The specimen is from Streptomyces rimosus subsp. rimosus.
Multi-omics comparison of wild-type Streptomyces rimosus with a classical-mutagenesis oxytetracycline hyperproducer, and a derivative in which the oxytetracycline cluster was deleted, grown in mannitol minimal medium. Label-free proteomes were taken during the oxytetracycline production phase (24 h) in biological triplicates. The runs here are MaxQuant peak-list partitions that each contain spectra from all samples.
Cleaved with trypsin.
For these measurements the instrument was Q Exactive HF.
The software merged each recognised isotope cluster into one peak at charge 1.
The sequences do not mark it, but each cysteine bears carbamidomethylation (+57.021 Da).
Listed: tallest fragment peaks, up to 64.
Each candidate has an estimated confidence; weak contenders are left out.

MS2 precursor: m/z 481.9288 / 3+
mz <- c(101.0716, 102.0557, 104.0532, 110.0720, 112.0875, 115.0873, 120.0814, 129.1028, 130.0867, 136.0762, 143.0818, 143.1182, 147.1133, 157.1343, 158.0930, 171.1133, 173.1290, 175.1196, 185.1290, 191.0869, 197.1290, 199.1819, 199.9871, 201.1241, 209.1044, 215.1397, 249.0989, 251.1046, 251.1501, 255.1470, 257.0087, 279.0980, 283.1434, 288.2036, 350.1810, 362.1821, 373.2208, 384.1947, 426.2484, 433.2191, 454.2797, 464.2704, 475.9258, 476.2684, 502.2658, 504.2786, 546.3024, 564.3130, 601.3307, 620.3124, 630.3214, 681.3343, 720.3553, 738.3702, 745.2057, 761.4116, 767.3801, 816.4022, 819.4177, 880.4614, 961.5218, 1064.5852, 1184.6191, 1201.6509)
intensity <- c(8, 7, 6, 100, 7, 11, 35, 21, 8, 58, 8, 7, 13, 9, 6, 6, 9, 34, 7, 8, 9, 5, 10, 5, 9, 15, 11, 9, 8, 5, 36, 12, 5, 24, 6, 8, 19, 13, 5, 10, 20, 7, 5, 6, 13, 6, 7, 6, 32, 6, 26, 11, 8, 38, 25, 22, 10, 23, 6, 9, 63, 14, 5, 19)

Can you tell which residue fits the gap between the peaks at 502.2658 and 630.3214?
The gap is 128.0556, which matches glutamine (Q), residue mass 128.0586.

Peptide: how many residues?
It contains 12 residues.

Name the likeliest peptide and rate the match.
ELHALLHQEPTR (99%)

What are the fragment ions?
Q immonium (101.0716) | a1 (102.0557) | H immonium (110.0720) | R-17 immonium (112.0875) | y1-17 (158.0930) | y1 (175.1196) | a2 (215.1397) | b3-18 (362.1821) | y3 (373.2208) | y6^2 (384.1947) | b4-18 (433.2191) | precursor-18^3 (475.9258) | y4 (502.2658) | b5-18 (546.3024) | b5 (564.3130) | y10^2 (601.3307) | y5 (630.3214) | y6 (767.3801) | y7 (880.4614) | y9 (1064.5852) | y10-17 (1184.6191) | y10 (1201.6509)

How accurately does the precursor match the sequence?
Error +1.1 ppm vs. calculated m/z 481.9283.

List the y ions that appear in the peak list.
y1, y3, y4, y5, y6, y7, y9 and y10.